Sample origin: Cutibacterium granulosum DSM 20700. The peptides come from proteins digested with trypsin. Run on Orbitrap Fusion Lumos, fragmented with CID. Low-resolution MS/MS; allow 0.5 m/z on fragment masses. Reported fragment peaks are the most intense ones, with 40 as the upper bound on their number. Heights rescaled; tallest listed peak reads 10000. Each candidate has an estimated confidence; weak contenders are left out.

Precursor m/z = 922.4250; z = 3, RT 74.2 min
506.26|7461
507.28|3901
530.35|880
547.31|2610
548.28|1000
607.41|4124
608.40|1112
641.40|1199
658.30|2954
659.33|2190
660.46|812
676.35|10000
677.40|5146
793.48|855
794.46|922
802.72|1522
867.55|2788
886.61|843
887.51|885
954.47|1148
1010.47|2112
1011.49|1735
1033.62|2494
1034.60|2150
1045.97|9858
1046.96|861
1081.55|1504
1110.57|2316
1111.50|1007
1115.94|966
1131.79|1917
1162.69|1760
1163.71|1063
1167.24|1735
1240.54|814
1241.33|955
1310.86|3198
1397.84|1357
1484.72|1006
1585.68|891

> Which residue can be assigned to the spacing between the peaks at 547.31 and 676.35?
The residue matching the gap of 129.04 is glutamate (E), residue mass 129.04.

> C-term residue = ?
Lysine (K).

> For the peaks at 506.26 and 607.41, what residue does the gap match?
The spacing comes out at 101.15. That corresponds to threonine (T), residue mass 101.05.

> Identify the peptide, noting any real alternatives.
#1 GTQFLEPLFEFSGAC(cam)AGC(cam)GETPYVK [very high]

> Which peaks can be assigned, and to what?
676.35: b6
506.26: y4
677.40: b6 13C
607.41: y5
658.30: b6-H2O
547.31: b5
1033.62: b9
1010.47: y9
1162.69: b10
1011.49: y9 13C
802.72: y15++
1081.55: y10
608.40: y5 13C
1163.71: b10 13C
548.28: b5 13C
1585.68: y15-H2O
530.35: b5-NH3
793.48: y7
886.61: b8
1240.54: y22++

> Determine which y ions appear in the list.
y4, y5, y7, y9, y10, y15 and y22.

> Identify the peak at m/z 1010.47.
Ion: y9. m/z: 1010.47. Corresponds to the last 9 residues (GCGETPYVK), charge 1+.

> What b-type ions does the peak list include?
b5, b6, b8, b9 and b10.

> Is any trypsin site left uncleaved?
None were missed.